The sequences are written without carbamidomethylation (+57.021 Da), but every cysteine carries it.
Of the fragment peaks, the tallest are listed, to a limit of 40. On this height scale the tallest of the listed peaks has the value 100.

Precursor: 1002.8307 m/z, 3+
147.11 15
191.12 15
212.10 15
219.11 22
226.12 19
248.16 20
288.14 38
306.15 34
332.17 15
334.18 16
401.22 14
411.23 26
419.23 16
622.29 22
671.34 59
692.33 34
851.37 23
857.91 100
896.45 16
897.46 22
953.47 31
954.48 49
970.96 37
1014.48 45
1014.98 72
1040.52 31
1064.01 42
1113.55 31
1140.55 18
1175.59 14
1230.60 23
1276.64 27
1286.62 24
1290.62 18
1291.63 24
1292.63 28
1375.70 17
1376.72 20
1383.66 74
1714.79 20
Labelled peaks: 147.11: y1, 622.29: y5, 1286.62: y13, 1383.66: y14, 692.33: y14^2+, 857.91: y17^2+, 970.96: y19^2+, 1014.48: y20^2+, 1064.01: y21^2+, 1113.55: y22^2+, 1230.60: y24^2+, 219.11: b2, 306.15: b3, 419.23: b4, 288.14: b3-18, 401.22: b4-18, 191.12: a2, 332.17: internal-PPH, 334.18: internal-SFV, 1014.98: y20^2+ M+1
Best match: AFSLQSFVVSPEPPHPPGPIAGGDCSVEK 99%
Mods: only the fixed ones | Elemental formula: C135H204N34O42S | Calculated monoisotopic mass: 3005.4593 Da | Cleavages seen: 13 of 28 | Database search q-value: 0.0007 | Species: Bdellovibrio bacteriovorus | Observed mass: 3005.470 Da

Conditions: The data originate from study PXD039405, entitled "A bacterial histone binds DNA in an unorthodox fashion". Recorded for this sample: organism: Bdellovibrio bacteriovorus; material: cells; extract: whole cell extract; method: Q Exactive, HCD, 120 min gradient. The digest was prepared with trypsin. Peptide fragmentation: HCD.